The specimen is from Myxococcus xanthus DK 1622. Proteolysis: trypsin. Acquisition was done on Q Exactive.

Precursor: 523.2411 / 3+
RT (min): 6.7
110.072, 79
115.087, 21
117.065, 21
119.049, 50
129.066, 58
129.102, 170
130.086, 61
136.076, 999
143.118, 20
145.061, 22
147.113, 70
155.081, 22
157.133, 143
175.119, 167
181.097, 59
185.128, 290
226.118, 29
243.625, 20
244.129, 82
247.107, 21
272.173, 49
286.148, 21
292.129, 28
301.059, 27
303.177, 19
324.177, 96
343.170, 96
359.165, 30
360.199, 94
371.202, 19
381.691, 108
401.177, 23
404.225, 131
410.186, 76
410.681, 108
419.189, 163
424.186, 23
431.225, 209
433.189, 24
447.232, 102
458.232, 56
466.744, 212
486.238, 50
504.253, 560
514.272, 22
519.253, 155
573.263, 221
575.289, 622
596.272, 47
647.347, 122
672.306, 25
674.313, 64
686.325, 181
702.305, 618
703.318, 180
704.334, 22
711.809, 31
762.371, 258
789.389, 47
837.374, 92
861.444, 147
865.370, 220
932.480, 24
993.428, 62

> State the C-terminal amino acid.
R, that is, arginine.

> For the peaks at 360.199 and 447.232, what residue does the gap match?
Spacing 87.033 -> serine (S), residue mass 87.032.

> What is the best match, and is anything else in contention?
{"SDRVDEYQAGSGQR": "very strong"}

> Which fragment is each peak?
int GS-CO	117.065
int AG	129.066
Imm-Y	136.076
int GS	145.061
y1+	175.119
y5-H2O++	243.625
y2-NH3+	286.148
int YQ	292.129
y2+	303.177
y3-NH3+	343.170
b3+	359.165
y3+	360.199
int DRV	371.202
b7-H2O++	424.186
b7++	433.189
y4+	447.232
b4+	458.232
y5-H2O+	486.238
y5+	504.253
b5+	573.263
y6+	575.289
y11-H2O++	596.272
a6+	674.313
y7-NH3+	686.325
b6+	702.305
a7+	837.374
b7+	865.370
b8+	993.428

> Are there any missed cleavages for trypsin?
1, C-terminal to R3.